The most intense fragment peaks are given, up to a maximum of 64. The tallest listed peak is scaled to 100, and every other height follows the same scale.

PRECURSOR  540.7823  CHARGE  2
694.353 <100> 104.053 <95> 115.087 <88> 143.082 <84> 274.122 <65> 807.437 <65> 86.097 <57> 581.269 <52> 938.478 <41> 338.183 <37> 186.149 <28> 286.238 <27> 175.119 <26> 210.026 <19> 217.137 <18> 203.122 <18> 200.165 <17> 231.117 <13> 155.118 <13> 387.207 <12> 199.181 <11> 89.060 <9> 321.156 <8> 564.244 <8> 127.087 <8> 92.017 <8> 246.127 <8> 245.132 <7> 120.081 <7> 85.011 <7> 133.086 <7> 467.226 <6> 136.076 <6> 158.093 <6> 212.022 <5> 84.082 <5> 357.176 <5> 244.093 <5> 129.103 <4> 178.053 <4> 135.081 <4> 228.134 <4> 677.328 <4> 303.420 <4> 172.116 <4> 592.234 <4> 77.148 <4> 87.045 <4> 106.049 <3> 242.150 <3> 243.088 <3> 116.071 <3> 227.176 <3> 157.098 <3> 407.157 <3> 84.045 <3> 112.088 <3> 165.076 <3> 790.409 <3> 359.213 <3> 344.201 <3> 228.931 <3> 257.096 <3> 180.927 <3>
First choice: [Carbamyl]-VMIINEYR
Chance of being right: 85%
Also possible: other (15%)
Molecular formula: C47H77N13O14S | Calculated monoisotopic mass: 1079.5434 Da | Matched intensity: 77% | Cleavages seen: 7 of 7 | Source protein: Putative Fe(2+)-trafficking protein YggX (NITINOP_2472, A0A0S4KYH6) | Residues: 46-53 | Taxon: Candidatus Nitrospira | Neutral mass: 1079.550 Da | Order taken from the database: none
Annotated peaks:
694.353 <100> [y5] 104.053 <95> [imm(M)] 115.087 <88> [a1] 143.082 <84> [b1] 274.122 <65> [b2] 807.437 <65> [y6] 86.097 <57> [imm(L/I)] 581.269 <52> [y4] 938.478 <41> [y7] 338.183 <37> [y2] 186.149 <28> [?] 286.238 <27> [?] 175.119 <26> [y1] 210.026 <19> [?] 217.137 <18> [int MI-CO] 203.122 <18> [?] 200.165 <17> [?] 231.117 <13> [?] 155.118 <13> [?] 387.207 <12> [b3] 199.181 <11> [int II-CO] 89.060 <9> [?] 321.156 <8> [y2-NH3] 564.244 <8> [y4-NH3] 127.087 <8> [?] 92.017 <8> [?] 246.127 <8> [a2] 245.132 <7> [int MI] 120.081 <7> [?] 85.011 <7> [?] 133.086 <7> [?] 467.226 <6> [y3] 136.076 <6> [imm(Y)] 158.093 <6> [y1-NH3] 212.022 <5> [?] 84.082 <5> [?] 357.176 <5> [int INE] 244.093 <5> [int NE] 129.103 <4> [?] 178.053 <4> [?] 135.081 <4> [?] 228.134 <4> [int IN] 677.328 <4> [y5-NH3] 303.420 <4> [?] 172.116 <4> [?] 592.234 <4> [?] 77.148 <4> [?] 87.045 <4> [?] 106.049 <3> [?] 242.150 <3> [?] 243.088 <3> [?] 116.071 <3> [?] 227.176 <3> [int II] 157.098 <3> [?] 407.157 <3> [int NEY] 84.045 <3> [imm(E-H2O)] 112.088 <3> [imm(R-NH3)] 165.076 <3> [?] 790.409 <3> [y6-NH3] 359.213 <3> [a3] 344.201 <3> [?] 228.931 <3> [?] 257.096 <3> [?] 180.927 <3> [?]

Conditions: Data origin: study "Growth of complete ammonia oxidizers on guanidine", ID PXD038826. This one is from Candidatus Nitrospira inopinata. The protease here was trypsin. MS instrument: Q Exactive HF | fragmentation: HCD.